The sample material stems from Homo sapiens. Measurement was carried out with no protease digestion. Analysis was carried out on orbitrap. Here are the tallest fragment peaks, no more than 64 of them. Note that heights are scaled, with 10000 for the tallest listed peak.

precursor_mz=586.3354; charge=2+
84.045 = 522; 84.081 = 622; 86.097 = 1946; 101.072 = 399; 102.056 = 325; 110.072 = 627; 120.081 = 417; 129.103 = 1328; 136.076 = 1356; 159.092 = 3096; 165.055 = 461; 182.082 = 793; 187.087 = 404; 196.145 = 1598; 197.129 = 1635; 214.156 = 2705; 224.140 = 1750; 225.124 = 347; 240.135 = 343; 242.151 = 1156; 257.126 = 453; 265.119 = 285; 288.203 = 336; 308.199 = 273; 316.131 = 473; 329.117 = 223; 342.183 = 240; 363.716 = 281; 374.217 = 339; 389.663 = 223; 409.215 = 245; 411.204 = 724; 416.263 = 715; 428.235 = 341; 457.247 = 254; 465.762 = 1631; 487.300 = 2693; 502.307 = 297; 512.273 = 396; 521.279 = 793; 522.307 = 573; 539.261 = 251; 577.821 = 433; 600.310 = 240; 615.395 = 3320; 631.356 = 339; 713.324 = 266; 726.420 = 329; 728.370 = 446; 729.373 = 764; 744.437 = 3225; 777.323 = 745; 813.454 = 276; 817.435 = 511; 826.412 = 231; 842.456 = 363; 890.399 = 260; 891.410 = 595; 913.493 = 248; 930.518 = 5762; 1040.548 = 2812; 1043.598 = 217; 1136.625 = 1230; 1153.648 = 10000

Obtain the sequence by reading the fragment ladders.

Precursor (2+) at m/z 586.3354: neutral mass 1170.656 Da.

The y series goes from the C-terminus, and its starting value is water plus a proton (19.018):
y2 288.203: +269.185 = a gap consistent with L/I + R
y3 416.263: +128.060 = Q
y4 487.300: +71.037 = A
y5 615.395: +128.095 = K
y6 744.437: +129.042 = E
y7 930.518: +186.081 = W
y8 1043.598: +113.080 = L/I
Between the last y ion and the whole peptide (MH+): 128.07 = Q

b ions read from the N-terminal end; the starting point is a proton (1.007):
b2 242.151: +241.144 = a gap consistent with L/I + Q
b3 428.235: +186.084 = W

The steps fix QLWEKAQ[gap 269.185], where a mass stands for residues that they leave open. Leu and Ile weigh the same, so both are written L.

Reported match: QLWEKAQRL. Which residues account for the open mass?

- RL: calculated 269.185, observed 269.185
Whole peptide: calculated 1170.651 Da, measured 1170.656.

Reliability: confident, 99%
Identified fragments: {"y2+": 288.20, "y3+": 416.26, "y4+": 487.30, "y5+": 615.40, "y5++": 308.20, "y6+": 744.44, "y7+": 930.52, "y7++": 465.76, "y8+": 1043.60, "y8++": 522.31, "b2+": 242.15, "b3+": 428.24, "y6-H2O+": 726.42, "y6-H2O++": 363.72, "y7-NH3+": 913.49, "y7-NH3++": 457.25, "b2-H2O+": 224.14, "b2-NH3+": 225.12, "b3-NH3+": 411.20, "b4-H2O+": 539.26, "b8-NH3++": 512.27, "a1+": 101.07, "a2+": 214.16, "precursor-NH3++": 577.82, "int WE": 316.13, "immonium E-H2O": 84.05, "immonium K-NH3": 84.08, "immonium L/I": 86.10, "immonium E": 102.06, "immonium W": 159.09}